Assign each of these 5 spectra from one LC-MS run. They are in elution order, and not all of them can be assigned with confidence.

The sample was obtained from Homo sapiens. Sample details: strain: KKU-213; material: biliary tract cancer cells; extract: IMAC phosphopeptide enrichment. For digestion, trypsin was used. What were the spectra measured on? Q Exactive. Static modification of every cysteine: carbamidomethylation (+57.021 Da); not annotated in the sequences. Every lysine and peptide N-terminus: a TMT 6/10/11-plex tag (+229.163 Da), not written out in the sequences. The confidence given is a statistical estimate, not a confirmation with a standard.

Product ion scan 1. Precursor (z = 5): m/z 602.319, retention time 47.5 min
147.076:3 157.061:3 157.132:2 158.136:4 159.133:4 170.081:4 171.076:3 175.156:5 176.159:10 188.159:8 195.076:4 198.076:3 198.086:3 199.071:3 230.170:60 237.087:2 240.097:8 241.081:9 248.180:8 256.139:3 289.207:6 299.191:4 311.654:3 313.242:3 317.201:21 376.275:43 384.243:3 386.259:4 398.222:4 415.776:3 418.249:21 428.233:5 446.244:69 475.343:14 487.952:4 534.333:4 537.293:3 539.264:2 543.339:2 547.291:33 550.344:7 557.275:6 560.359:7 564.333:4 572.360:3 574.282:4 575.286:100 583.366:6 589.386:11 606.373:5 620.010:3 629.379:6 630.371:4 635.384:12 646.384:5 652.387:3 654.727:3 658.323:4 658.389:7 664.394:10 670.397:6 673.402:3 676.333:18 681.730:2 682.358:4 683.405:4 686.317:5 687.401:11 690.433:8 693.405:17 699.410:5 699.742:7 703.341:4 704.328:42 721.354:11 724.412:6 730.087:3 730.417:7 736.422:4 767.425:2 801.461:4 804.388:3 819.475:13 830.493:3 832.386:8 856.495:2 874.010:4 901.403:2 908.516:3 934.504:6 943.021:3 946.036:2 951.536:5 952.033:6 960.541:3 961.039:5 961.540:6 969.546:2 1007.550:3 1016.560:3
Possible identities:
1. SEEEQS[+79.9663]SSSVKKDETNVK (doubtful)
2. SEEEQSSS[+79.9663]SVKKDETNVK (doubtful)
3. SEEEQSS[+79.9663]SSVKKDETNVK (doubtful)
4. SEEEQSSSS[+79.9663]VKKDETNVK (doubtful)
Marked peaks (first sequence):
m/z 230.170: intact tag
m/z 289.207: a1
m/z 317.201: b1
m/z 376.275: y1
m/z 418.249: a2
m/z 428.233: b2-H2O
m/z 446.244: b2
m/z 475.343: y2
m/z 547.291: a3
m/z 550.344: y8 3+
m/z 557.275: b3-H2O
m/z 572.360: y3-NH3
m/z 575.286: b3
m/z 583.366: y9 3+
m/z 589.386: y3
m/z 646.384: y7 2+
m/z 670.397: y12 3+
m/z 673.402: y4-NH3
m/z 676.333: a4
m/z 686.317: b4-H2O
m/z 690.433: y4
m/z 704.328: b4
m/z 801.461: y5-H2O
m/z 804.388: a5
m/z 819.475: y5
m/z 832.386: b5
m/z 901.403: b6-H3PO4
m/z 934.504: y6

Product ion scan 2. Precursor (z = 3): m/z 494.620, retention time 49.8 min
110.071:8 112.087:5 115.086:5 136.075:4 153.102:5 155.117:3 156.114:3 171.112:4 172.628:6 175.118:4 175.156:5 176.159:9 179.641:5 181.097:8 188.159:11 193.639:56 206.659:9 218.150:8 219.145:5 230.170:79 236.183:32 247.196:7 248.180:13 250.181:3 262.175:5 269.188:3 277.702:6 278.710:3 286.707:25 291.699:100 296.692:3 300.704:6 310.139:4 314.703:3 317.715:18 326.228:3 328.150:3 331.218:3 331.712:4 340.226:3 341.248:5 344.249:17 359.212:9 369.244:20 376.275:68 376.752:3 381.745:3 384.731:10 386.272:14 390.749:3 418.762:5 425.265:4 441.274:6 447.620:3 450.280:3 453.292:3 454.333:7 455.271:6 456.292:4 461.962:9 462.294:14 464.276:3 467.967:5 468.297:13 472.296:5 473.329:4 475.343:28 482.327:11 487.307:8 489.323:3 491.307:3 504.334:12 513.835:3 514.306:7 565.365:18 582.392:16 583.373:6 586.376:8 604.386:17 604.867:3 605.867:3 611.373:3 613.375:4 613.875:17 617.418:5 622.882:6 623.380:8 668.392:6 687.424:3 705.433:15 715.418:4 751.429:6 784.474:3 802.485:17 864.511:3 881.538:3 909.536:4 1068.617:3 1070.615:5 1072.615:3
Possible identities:
1. RLT[+79.9663]PTEVK (confident)
Marked peaks:
m/z 112.087: imm R-NH3
m/z 193.639: b1 2+
m/z 230.170: intact tag
m/z 250.181: b2 2+
m/z 291.699: b3-H3PO4 2+
m/z 310.139: internal-PTE-H2O
m/z 328.150: internal-PTE
m/z 340.226: b4-H3PO4 2+
m/z 376.275: y1
m/z 386.272: b1
m/z 390.749: b5-H3PO4 2+
m/z 455.271: b6-H3PO4 2+
m/z 461.962: prec-H3PO4 3+
m/z 462.294: prec-H3PO4 3+ isotope
m/z 475.343: y2
m/z 482.327: b2-NH3
m/z 582.392: b3-H3PO4
m/z 586.376: y3-H2O
m/z 604.386: y3
m/z 687.424: y4-H2O
m/z 705.433: y4
m/z 784.474: y5-H2O
m/z 802.485: y5
m/z 909.536: b6-H3PO4

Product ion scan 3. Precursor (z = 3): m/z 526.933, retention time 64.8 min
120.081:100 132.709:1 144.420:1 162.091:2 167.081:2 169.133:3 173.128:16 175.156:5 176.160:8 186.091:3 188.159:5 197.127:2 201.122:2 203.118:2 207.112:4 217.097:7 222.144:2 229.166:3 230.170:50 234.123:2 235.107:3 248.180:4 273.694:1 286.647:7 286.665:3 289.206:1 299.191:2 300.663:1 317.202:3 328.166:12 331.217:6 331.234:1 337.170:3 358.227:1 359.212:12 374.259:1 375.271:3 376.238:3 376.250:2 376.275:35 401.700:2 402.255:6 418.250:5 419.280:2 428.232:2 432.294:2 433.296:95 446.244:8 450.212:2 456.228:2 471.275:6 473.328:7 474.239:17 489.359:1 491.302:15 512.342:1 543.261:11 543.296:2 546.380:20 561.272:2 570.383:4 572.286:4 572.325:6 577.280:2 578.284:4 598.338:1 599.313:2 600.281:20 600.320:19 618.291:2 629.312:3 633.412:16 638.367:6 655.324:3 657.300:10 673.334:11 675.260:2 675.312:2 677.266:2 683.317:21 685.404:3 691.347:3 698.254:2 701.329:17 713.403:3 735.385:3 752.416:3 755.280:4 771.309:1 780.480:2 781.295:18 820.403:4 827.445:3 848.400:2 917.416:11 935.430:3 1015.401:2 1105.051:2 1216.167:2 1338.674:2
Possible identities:
1. EDSGT[+79.9663]FSLGK (tentative)
2. EDS[+79.9663]GTFSLGK (tentative)
Marked peaks (first sequence):
m/z 120.081: imm F
m/z 173.128: internal-SL-CO
m/z 201.122: internal-SL
m/z 207.112: internal-FS-CO
m/z 217.097: internal-FS-H2O
m/z 230.170: intact tag
m/z 235.107: internal-FS
m/z 273.694: y3 2+
m/z 331.217: a1
m/z 359.212: b1
m/z 376.275: y1
m/z 433.296: y2
m/z 446.244: a2
m/z 456.228: b2-H2O
m/z 474.239: b2
m/z 543.261: b3-H2O
m/z 546.380: y3
m/z 561.272: b3
m/z 600.281: b4-H2O
m/z 618.291: b4
m/z 633.412: y4
m/z 701.329: b5-H3PO4
m/z 780.480: y5
m/z 781.295: b5-H2O
m/z 848.400: b6-H3PO4
m/z 935.430: b7-H3PO4
m/z 1015.401: b7-H2O

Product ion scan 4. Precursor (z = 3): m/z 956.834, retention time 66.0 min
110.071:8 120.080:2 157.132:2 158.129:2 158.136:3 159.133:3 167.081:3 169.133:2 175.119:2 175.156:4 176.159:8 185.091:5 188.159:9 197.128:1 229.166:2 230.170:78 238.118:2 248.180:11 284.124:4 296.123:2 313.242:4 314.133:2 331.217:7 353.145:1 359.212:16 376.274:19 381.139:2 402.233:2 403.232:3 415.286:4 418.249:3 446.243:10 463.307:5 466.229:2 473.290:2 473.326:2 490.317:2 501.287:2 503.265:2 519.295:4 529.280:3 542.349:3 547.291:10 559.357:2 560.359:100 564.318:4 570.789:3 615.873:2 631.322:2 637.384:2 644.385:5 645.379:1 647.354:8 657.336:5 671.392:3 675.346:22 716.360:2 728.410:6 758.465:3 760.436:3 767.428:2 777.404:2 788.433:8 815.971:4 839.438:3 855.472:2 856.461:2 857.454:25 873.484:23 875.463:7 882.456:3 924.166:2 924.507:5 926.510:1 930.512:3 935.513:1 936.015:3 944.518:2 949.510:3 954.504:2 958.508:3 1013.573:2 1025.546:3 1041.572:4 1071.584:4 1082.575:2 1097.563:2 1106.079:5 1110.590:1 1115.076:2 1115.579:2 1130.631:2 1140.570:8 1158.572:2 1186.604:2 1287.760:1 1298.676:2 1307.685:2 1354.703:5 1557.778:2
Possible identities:
1. ESTQLS[+79.9663]PADLTEGKPTDPSK (fairly confident)
2. ESTQLSPADLT[+79.9663]EGKPTDPSK (doubtful)
Marked peaks (first sequence):
m/z 167.081: internal-PS-H2O
m/z 185.091: internal-PS
m/z 230.170: intact tag
m/z 284.124: internal-PAD
m/z 296.123: internal-PTD-H2O
m/z 314.133: internal-PTD
m/z 331.217: a1
m/z 359.212: b1
m/z 376.274: y1
m/z 415.286: internal-GK
m/z 418.249: a2
m/z 446.243: b2
m/z 463.307: y2
m/z 519.295: a3
m/z 529.280: b3-H2O
m/z 542.349: y3-H2O
m/z 547.291: b3
m/z 560.359: y3
m/z 615.873: y7 2+
m/z 644.385: y8 2+
m/z 645.379: internal-TEGK
m/z 647.354: a4
m/z 657.336: b4-H2O
m/z 671.392: internal-KPTD
m/z 675.346: b4
m/z 760.436: a5
m/z 788.433: b5
m/z 815.971: y11 2+
m/z 855.472: y6-H2O
m/z 856.461: y6-NH3
m/z 857.454: b6-H3PO4
m/z 873.484: y6
m/z 924.166: prec-H3PO4 3+
m/z 924.507: prec-H3PO4 3+ isotope
m/z 949.510: b14-H3PO4 2+
m/z 954.504: b7-H3PO4
m/z 1025.546: b8-H3PO4
m/z 1106.079: b17-H3PO4 2+
m/z 1140.570: b9-H3PO4
m/z 1287.760: y8
m/z 1354.703: b11-H3PO4

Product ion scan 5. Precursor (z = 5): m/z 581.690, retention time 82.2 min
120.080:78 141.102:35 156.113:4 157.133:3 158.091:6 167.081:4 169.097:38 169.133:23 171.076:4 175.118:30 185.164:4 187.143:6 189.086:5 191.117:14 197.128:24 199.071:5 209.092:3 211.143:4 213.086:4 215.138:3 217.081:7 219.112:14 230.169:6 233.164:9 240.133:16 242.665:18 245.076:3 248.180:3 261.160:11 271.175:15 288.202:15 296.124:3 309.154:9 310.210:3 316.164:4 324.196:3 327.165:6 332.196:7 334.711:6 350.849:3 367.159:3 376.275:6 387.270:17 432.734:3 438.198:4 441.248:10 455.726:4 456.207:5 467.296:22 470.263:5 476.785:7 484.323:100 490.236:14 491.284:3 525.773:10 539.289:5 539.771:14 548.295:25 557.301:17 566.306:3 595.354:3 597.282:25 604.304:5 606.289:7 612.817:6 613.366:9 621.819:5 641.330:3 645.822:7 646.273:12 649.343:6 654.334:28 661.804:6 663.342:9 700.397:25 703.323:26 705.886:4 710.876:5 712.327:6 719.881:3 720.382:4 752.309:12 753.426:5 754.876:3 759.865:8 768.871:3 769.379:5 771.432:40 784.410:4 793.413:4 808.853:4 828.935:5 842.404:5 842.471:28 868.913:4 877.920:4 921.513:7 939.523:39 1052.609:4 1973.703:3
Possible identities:
1. RRGS[+79.9663]SGS[+79.9663]VDETLFALPAASEPVIR (fairly confident)
2. RRGS[+79.9663]S[+79.9663]GSVDETLFALPAASEPVIR (doubtful)
3. RRGSS[+79.9663]GS[+79.9663]VDETLFALPAASEPVIR (doubtful)
Marked peaks (first sequence):
m/z 120.080: imm F
m/z 141.102: internal-PA-CO
m/z 158.091: y1-NH3
m/z 169.097: internal-PA
m/z 169.133: internal-PV-CO
m/z 175.118: y1
m/z 187.143: internal-TL-CO
m/z 189.086: internal-SE-CO
m/z 191.117: internal-FA-CO
m/z 197.128: internal-PV
m/z 199.071: internal-SE-H2O
m/z 211.143: internal-LP
m/z 215.138: internal-TL
m/z 217.081: internal-SE
m/z 219.112: internal-FA
m/z 230.169: intact tag
m/z 233.164: internal-LF-CO
m/z 240.133: internal-PAA
m/z 242.665: y4 2+
m/z 245.076: internal-DE
m/z 261.160: internal-LF
m/z 271.175: y2-NH3
m/z 288.202: y2
m/z 310.210: internal-PVI
m/z 327.165: internal-PAAS
m/z 332.196: internal-LFA
m/z 334.711: b4-H3PO4 2+
m/z 387.270: y3
m/z 455.726: b6 2+
m/z 456.207: internal-PAASE
m/z 467.296: y4-NH3
m/z 470.263: y9 2+
m/z 484.323: y4
m/z 490.236: b7-H3PO4 2+
m/z 539.771: b8-H3PO4 2+
m/z 595.354: y5-H2O
m/z 597.282: b9-H3PO4 2+
m/z 613.366: y5
m/z 646.273: b9 2+
m/z 661.804: b10-H3PO4 2+
m/z 700.397: y6
m/z 712.327: b11-H3PO4 2+
m/z 752.309: b11-H2O 2+
m/z 753.426: y7-H2O
m/z 768.871: b12-H3PO4 2+
m/z 769.379: b12-H3PO4 2+ isotope
m/z 771.432: y7
m/z 808.853: b12-H2O 2+
m/z 842.404: b13-H3PO4 2+
m/z 842.471: y8
m/z 877.920: b14-H3PO4 2+
m/z 921.513: y9-H2O
m/z 939.523: y9
m/z 1052.609: y10